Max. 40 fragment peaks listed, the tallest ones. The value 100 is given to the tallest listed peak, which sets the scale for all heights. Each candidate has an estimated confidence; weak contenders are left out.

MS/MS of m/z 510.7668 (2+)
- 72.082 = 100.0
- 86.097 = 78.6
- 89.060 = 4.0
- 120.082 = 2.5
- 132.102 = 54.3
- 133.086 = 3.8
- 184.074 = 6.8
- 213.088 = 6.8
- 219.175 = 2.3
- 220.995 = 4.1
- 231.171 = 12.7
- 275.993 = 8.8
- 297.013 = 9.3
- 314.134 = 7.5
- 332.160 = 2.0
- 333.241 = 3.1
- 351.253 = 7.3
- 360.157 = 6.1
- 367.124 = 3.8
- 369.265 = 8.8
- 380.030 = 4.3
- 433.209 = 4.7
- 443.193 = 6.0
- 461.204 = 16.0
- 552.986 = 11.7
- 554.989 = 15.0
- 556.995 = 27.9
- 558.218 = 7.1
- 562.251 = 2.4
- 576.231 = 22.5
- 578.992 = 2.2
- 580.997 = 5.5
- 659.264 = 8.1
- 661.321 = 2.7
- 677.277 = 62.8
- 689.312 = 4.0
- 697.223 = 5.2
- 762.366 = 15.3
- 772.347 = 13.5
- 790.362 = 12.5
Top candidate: TPDFTDIVL
Estimated probability: 99%
Modified residues: none
Elemental formula: C47H73N9O16
Bond coverage: 6 of 8
Peak assignments: 132.10 (y1 +L), 231.17 (y2 +V), 314.13 (b3 +TPD), 461.20 (b4 +F), 562.25 (b5 +T), 677.28 (b6 +D), 790.36 (b7 +I), 443.19 (b4-18), 659.26 (b6-18), 772.35 (b7-18), 433.21 (a4), 762.37 (a7), 213.09 (int PD), 360.16 (int PDF), 576.23 (int PDFTD), 689.31 (int PDFTDI), 72.08 (immonium V), 86.10 (immonium L/I), 120.08 (immonium F)

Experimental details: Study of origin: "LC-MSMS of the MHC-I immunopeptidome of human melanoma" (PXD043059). The sample under study is from Homo sapiens. Sample details: extract: MHC class I immunoprecipitated peptides. Enzyme: none (no digestion step). Instrument used: orbitrap.